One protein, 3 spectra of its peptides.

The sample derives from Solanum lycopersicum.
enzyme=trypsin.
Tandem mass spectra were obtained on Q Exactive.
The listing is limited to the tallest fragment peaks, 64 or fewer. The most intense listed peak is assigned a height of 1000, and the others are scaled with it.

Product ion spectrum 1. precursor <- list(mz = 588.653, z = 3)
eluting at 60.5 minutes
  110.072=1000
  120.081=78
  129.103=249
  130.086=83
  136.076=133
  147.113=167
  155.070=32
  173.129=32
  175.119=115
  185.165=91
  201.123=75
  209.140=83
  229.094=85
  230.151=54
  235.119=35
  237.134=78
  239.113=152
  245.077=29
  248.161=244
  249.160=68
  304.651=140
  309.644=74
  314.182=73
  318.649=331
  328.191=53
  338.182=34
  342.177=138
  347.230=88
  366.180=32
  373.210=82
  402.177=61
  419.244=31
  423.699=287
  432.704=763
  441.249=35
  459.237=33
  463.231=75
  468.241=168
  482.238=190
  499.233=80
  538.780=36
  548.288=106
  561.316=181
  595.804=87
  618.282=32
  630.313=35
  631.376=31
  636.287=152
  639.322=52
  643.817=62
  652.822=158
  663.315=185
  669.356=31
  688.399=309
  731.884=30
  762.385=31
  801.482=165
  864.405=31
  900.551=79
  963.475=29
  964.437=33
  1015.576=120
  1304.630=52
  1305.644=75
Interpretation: HTYPHLDVIGGNIVTK
Certainty: high
Explained peaks:
  110.072 Imm-H
  129.103 y1-H2O+
  130.086 y1-NH3+
  136.076 Imm-Y
  147.113 y1+
  173.129 int. VT-CO
  201.123 int. VT
  229.094 int. GGN
  230.151 y2-H2O+
  235.119 int. PH
  239.113 b2+
  248.161 y2+
  309.644 b5-H2O++
  318.649 b5++
  342.177 int. IGGN
  347.230 y3+
  366.180 int. HLD
  402.177 b3+
  423.699 b7-H2O++
  432.704 b7++
  463.231 int. PHLD
  482.238 b8++
  499.233 b4+
  538.780 b9++
  595.804 b11++
  618.282 b5-H2O+
  631.376 y6+
  636.287 b5+
  643.817 b12-H2O++
  652.822 b12++
  688.399 y7+
  801.482 y8+
  864.405 b7+
  900.551 y9+
  963.475 b8+
  1015.576 y10+
  1304.630 b12+
  1305.644 b12+ isotope

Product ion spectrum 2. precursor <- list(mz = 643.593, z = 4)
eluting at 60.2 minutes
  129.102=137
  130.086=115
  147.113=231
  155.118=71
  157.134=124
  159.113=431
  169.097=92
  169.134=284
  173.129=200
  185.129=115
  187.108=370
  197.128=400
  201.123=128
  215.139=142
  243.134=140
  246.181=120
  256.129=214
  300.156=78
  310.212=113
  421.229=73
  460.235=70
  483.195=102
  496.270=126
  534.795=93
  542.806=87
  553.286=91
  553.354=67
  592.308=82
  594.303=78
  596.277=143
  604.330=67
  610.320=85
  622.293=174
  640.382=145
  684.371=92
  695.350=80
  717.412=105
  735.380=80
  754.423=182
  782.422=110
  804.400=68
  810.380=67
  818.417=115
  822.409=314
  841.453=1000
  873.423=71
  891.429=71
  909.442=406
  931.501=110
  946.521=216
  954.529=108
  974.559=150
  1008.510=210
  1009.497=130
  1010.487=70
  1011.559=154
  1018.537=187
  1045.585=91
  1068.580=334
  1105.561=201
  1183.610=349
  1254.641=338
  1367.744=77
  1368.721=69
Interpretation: VSSIAEQHGVPVIADGGISNSGHIVK
Certainty: high
Explained peaks:
  129.102 y1-H2O+
  130.086 y1-NH3+
  147.113 y1+
  157.134 int. IA-CO
  159.113 a2+
  169.097 b2-H2O+
  169.134 int. VP-CO
  173.129 int. SI-CO
  185.129 int. IA
  187.108 b2+
  197.128 int. VP
  201.123 int. SI
  246.181 y2+
  256.129 b3-H2O+
  300.156 int. IAD
  310.212 int. PVI
  421.229 y8++
  534.795 y11++
  553.286 b11++
  553.354 y5+
  592.308 y12++
  594.303 b12-NH3++
  640.382 y6+
  684.371 y14++
  754.423 y7+
  782.422 y16++
  841.453 y8+
  891.429 b9-H2O+
  909.442 b9+
  954.529 y9+
  1008.510 b10+
  1011.559 y10+
  1068.580 y11+
  1105.561 b11+
  1183.610 y12+
  1254.641 y13+
  1367.744 y14+

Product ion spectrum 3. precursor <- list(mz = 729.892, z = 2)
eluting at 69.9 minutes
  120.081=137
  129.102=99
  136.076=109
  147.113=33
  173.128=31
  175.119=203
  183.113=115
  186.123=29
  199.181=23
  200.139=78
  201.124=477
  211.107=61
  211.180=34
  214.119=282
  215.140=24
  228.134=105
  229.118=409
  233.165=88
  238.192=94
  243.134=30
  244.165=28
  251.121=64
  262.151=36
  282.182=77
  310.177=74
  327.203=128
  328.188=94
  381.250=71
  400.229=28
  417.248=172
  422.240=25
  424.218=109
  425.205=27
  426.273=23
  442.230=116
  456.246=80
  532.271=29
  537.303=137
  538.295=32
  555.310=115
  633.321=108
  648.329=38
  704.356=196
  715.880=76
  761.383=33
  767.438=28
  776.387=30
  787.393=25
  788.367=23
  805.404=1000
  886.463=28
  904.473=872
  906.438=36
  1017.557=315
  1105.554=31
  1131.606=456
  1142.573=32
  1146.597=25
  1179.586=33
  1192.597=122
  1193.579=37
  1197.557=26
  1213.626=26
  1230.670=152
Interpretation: EVVNLVTATDLER
Certainty: high
Explained peaks:
  175.119 y1+
  186.123 int. VN-CO
  200.139 int. NL-CO
  201.124 a2+
  211.107 b2-H2O+
  214.119 int. VN
  215.140 int. LE-CO
  228.134 int. NL
  229.118 b2+
  243.134 int. LE
  310.177 b3-H2O+
  327.203 int. VNL
  328.188 b3+
  417.248 y3+
  424.218 b4-H2O+
  425.205 b4-NH3+
  426.273 int. VVNL
  442.230 b4+
  532.271 y4+
  537.303 b5-H2O+
  555.310 b5+
  633.321 y5+
  704.356 y6+
  787.393 y7-H2O+
  805.404 y7+
  886.463 y8-H2O+
  904.473 y8+
  1017.557 y9+
  1131.606 y10+
  1230.670 y11+

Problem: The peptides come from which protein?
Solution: Inosine-5'-monophosphate dehydrogenase (LOC101266279, A0A3Q7IKJ5).

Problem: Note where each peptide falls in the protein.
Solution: EVVNLVTATDLER (199-211), HTYPHLDVIGGNIVTK (277-292), VSSIAEQHGVPVIADGGISNSGHIVK (335-360).

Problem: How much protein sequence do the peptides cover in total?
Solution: Residue count: 55 covered of 497 total (11%).